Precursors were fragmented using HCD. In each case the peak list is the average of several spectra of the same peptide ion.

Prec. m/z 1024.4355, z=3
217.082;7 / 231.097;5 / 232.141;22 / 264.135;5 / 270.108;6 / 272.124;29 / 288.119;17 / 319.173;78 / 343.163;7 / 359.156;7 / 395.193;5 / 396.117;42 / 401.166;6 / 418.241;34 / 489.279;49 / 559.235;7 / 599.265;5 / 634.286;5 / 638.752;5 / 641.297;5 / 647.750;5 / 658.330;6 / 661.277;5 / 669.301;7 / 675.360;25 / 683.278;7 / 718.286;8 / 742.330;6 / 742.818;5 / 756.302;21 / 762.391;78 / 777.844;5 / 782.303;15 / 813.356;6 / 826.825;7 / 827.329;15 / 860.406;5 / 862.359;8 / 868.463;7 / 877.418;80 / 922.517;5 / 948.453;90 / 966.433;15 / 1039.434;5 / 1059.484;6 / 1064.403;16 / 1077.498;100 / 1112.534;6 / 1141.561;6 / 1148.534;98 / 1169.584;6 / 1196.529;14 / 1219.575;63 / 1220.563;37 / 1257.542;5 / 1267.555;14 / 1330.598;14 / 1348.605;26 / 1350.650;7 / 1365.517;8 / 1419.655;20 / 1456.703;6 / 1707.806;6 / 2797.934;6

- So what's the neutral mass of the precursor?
  With 1.00728 as the proton mass, (m/z − 1.00728) × 3 = 3070.285 Da.

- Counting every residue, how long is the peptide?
  29 residues long.

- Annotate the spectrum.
  217.082: int SE | 231.097: int TE | 232.141: y2 | 270.108: int EAS-H2O | 272.124: int EAA | 288.119: int EAS | 319.173: y3 | 343.163: int AAEA | 359.156: int ASEA | 395.193: b4-H3PO4 | 396.117: b3 | 401.166: int EAAE | 418.241: y4 | 489.279: y5 | 658.330: y6-NH3 | 669.301: int PPPS(+79.97)PI | 675.360: y6 | 756.302: b7-H3PO4 | 762.391: y7 | 877.418: y8 | 948.453: y9 | 966.433: b9-H3PO4 | 1059.484: y10-H2O | 1064.403: b9 | 1077.498: y10 | 1148.534: y11 | 1196.529: b11-H3PO4 | 1219.575: y12 | 1220.563: y12 13C | 1267.555: b12-H3PO4 | 1330.598: y13-H2O | 1348.605: y13 | 1419.655: y14

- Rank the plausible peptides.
  * LDS(+79.97)PPPS(+79.97)PITEASEAAEAAEADSWAVSGR: almost certain, 99%

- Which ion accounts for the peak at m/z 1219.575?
  Ion: y12. m/z: 1219.575. Corresponds to the last 12 residues (AAEADSWAVSGR), charge 1+.